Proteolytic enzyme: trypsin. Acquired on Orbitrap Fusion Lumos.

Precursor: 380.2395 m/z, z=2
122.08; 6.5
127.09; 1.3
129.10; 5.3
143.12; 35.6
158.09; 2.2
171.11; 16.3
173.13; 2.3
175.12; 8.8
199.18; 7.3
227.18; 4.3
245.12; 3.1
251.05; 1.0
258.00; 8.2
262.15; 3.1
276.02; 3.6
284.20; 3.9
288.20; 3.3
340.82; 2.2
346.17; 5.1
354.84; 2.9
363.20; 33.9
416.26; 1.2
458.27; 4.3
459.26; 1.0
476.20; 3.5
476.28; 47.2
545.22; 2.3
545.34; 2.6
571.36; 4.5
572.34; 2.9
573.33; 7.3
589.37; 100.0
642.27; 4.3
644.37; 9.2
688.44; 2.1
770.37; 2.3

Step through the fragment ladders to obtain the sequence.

The precursor sits at m/z 380.2395 with charge 2+, so the neutral mass is 758.464 Da.

From a start of water plus a proton (19.018), the y ions read from the C-terminal end:
y1 175.12: +156.10 = R
y2 262.15: +87.03 = S
y3 363.20: +101.05 = T
y4 476.28: +113.08 = L/I
y5 589.37: +113.09 = L/I
y6 688.44: +99.07 = V
From the final y ion to the whole peptide (MH+): 71.03 = A

b-ion ladder, read starting at the N-terminus, from a single proton (1.007):
b2 171.11: +170.10 = possibly A + V, or G + L/I
b3 284.20: +113.09 = L/I

For the matched peptide, AVLLTSR, the calculated mass is 758.465 Da. The steps do not tell L from I, so the letters chosen there are not shown by the ladders.

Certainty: confident, 99%
Peak identities:
* 589.37 = y5
* 476.28 = y4
* 143.12 = a2
* 363.20 = y3
* 171.11 = b2
* 175.12 = y1
* 199.18 = int. LL-CO
* 346.17 = y3-NH3
* 571.36 = y5-H2O
* 227.18 = int. LL
* 458.27 = y4-H2O
* 284.20 = b3
* 262.15 = y2
* 245.12 = y2-NH3
* 572.34 = y5-NH3
* 158.09 = y1-NH3
* 688.44 = y6
* 459.26 = y4-NH3